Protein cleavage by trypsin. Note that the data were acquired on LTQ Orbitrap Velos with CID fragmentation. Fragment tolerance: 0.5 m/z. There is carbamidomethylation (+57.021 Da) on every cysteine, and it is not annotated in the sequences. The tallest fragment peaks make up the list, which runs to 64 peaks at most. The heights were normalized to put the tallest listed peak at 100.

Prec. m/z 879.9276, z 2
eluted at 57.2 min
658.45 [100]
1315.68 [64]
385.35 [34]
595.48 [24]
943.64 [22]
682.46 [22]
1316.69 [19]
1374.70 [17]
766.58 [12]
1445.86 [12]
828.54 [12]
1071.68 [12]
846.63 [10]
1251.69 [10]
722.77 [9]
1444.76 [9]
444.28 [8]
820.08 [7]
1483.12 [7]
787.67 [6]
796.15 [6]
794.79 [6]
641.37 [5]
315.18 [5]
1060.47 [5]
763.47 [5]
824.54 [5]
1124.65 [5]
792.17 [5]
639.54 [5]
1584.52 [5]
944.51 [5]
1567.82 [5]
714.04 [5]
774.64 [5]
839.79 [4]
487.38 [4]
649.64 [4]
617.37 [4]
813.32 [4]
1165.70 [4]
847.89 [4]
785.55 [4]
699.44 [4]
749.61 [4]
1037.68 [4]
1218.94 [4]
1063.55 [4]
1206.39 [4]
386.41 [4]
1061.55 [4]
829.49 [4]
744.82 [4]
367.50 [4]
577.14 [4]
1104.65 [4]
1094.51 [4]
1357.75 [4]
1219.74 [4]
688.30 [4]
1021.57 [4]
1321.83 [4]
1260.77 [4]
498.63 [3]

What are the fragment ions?
- 385.35: y3 +PLR
- 595.48: y5 +PL
- 682.46: y6 +S
- 943.64: y8 +NM(+15.99)
- 1071.68: y9 +Q
- 1315.68: y11 +PF
- 658.45: y11²⁺
- 1444.76: y12 +E
- 722.77: y12²⁺
- 315.18: b3 +NAE
- 444.28: b4 +E
- 688.30: b6 +PF
- 1374.70: b12
- 1060.47: b9-NH3
- 1357.75: b12-NH3
- 1567.82: b14-NH3
- 386.41: y3 M+1
- 944.51: y8 M+1
- 1061.55: b9-NH3 M+1
- 1316.69: y11 M+1

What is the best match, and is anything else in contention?
NAEEPFQNM(+15.99)SPLPLR
Probability: 99%

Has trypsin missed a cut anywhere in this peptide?
None.